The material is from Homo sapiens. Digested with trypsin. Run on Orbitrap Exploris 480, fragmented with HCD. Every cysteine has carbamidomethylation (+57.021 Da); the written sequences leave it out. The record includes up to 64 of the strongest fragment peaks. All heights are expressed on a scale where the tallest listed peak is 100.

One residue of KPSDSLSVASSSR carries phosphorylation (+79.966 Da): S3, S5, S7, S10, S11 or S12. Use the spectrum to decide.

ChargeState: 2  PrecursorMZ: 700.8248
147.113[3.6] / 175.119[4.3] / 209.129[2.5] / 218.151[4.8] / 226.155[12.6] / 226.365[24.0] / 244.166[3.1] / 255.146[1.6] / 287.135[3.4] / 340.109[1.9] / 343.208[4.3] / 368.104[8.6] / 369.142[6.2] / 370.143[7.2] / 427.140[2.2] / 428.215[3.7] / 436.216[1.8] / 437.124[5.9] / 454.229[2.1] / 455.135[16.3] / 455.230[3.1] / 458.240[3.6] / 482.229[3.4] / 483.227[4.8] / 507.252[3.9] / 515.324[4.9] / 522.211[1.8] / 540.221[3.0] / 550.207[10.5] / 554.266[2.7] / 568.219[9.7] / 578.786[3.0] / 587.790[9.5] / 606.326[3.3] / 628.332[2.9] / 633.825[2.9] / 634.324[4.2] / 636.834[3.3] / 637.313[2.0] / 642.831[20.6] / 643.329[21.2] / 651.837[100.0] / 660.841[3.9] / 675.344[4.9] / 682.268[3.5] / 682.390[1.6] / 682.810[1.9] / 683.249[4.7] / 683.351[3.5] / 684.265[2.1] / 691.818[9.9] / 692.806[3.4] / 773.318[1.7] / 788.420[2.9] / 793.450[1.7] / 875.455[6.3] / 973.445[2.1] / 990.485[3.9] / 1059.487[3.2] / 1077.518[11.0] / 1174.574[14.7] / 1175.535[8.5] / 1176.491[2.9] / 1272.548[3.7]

A fit to b6 at 628.332 and y7 at 773.318 is obtained with S7 and not with S5. Looking at b9²⁺ at 483.227, y5 at 507.252 and y6 at 606.326, the match is with S7, not with S10. Fits S7, not S3: b4 at 428.215, b6 at 628.332 and y9 at 973.445. The position is S7, as in KPSDSLS[+79.9663]VASSSR.

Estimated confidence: 99%
Assigned peaks:
175.119 y1
209.129 b2-NH3
226.155 b2
428.215 b4
436.216 y4
483.227 b9²⁺
507.252 y5
587.790 y12-H3PO4²⁺
606.326 y6
628.332 b6
651.837 prec-H3PO4²⁺
675.344 y7-H3PO4
691.818 prec-H2O²⁺
773.318 y7
788.420 y8-H3PO4
875.455 y9-H3PO4
973.445 y9
990.485 y10-H3PO4
1077.518 y11-H3PO4
1174.574 y12-H3PO4
1272.548 y12